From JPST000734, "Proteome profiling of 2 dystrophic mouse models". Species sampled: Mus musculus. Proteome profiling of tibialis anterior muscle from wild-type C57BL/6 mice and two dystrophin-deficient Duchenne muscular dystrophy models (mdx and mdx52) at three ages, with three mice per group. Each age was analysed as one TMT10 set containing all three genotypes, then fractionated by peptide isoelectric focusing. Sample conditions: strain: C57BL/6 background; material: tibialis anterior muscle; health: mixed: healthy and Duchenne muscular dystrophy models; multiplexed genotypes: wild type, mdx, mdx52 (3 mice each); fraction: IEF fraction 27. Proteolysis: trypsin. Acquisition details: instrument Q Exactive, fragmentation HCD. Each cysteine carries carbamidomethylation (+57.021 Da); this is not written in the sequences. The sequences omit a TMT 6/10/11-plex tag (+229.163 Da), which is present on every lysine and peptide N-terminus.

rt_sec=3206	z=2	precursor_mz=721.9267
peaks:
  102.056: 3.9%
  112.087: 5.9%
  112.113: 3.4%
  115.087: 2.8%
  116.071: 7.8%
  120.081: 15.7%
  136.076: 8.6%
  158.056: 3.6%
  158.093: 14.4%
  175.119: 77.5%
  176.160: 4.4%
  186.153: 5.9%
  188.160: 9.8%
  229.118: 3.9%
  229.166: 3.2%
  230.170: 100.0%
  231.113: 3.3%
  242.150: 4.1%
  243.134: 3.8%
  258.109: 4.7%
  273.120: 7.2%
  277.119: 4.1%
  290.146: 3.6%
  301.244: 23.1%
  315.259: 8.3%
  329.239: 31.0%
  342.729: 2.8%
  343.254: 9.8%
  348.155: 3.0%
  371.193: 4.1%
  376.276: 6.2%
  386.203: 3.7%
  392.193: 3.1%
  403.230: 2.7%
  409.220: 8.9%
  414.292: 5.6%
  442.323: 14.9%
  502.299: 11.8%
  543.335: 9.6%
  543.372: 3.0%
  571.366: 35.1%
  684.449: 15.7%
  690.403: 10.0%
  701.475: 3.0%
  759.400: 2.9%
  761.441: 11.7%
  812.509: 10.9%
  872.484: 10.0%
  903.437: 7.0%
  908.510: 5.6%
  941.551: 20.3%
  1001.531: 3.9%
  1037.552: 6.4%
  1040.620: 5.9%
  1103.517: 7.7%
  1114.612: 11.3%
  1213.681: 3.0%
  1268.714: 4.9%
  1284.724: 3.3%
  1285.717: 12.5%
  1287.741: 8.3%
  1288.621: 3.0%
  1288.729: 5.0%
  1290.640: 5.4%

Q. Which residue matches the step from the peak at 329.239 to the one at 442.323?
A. Observed 113.084, residue mass 113.084, matched to leucine or isoleucine (L/I).

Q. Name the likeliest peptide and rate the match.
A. VLELQEVIDR
Match probability: 0.99
Other possibilities: none close

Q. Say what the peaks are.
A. immonium E 102.056, immonium R-NH3 112.087, y1-NH3 158.093, y1 175.119, int. EV 229.118, cleaved tag 230.170, int. LQ 242.150, int. LE 243.134, int. QE 258.109, y2-NH3 273.120, y2 290.146, a1 301.244, b1 329.239, int. ELQ 371.193, y3-NH3 386.203, y3 403.230, b2 442.323, y4 502.299, a3 543.372, b3 571.366, b4 684.449, y6 759.400, b5 812.509, y7 872.484, b6 941.551, y8 1001.531, b7 1040.620, y9 1114.612

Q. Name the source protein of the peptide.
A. Liprin-alpha 1 (Ppfia1, B8QI33), residues 251 to 260.